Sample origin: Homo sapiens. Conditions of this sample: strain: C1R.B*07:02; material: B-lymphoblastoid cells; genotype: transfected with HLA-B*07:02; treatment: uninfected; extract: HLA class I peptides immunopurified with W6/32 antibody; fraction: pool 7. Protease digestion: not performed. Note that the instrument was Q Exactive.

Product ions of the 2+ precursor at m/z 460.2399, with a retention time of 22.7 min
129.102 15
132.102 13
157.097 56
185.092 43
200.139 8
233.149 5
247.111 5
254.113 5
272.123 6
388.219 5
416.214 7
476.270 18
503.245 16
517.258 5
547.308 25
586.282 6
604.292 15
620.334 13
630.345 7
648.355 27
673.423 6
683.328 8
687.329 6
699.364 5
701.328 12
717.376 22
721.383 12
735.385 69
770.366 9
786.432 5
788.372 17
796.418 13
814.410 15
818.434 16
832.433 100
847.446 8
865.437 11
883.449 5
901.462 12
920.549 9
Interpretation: SPSTAKDTL
Probability correct: 99%
Modified residues: none
Elemental formula: C38H66N10O16
Calculated mass: 918.4658 Da
Precursor mass error: -0.6 ppm
Intensity explained: 68%
Backbone bonds with an ion: 7 of 8
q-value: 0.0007
Source protein: Keratinocyte-associated transmembrane protein 2 (KCT2, Q8NC54)
Species: Homo sapiens
Measured neutral mass: 918.465 Da
Order taken from the database: K6-D7
Matched peaks: 132.102 = y1, 233.149 = y2, 476.270 = y4, 547.308 = y5, 648.355 = y6, 735.385 = y7, 832.433 = y8, 185.092 = b2, 272.123 = b3, 687.329 = b7, 788.372 = b8, 630.345 = y6-H2O, 717.376 = y7-H2O, 254.113 = b3-H2O, 770.366 = b8-H2O, 157.097 = a2, 200.139 = internal AK, 388.219 = internal STAK, 416.214 = internal TAKD